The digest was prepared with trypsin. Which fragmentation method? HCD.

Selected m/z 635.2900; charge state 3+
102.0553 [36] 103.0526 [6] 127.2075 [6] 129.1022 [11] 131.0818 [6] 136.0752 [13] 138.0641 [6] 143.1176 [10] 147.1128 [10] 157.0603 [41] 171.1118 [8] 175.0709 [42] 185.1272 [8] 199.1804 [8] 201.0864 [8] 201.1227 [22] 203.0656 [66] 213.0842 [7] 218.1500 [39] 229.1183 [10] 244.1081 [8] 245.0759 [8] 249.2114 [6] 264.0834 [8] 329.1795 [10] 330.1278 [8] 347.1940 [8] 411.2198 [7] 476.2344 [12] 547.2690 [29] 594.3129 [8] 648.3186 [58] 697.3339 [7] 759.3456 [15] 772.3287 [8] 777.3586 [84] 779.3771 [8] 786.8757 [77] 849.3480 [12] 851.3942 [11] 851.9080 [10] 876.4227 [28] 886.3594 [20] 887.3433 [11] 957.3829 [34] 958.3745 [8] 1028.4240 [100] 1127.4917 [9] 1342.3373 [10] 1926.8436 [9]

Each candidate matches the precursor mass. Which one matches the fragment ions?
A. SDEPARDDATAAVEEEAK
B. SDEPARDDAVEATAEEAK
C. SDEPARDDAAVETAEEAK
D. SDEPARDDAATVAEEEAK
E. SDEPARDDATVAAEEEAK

SDEPARDDAAVETAEEAK, choice C.

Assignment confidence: almost certain
Marked peaks: [(1028.42, "b10"), (777.36, "y7"), (786.88, "y15++"), (203.07, "b2"), (648.32, "y6"), (175.07, "a2"), (218.15, "y2"), (102.06, "imm. E"), (957.38, "b9"), (547.27, "y5"), (876.42, "y8"), (201.12, "y2-NH3"), (886.36, "b8"), (759.35, "y7-H2O"), (476.23, "y4"), (129.10, "y1-H2O"), (851.39, "y16++"), (229.12, "VE internal"), (143.12, "AV-CO internal"), (329.18, "y3-H2O"), (147.11, "y1"), (1127.49, "b11"), (171.11, "AV internal"), (201.09, "AE internal"), (347.19, "y3"), (245.08, "DE internal"), (330.13, "AEE internal")]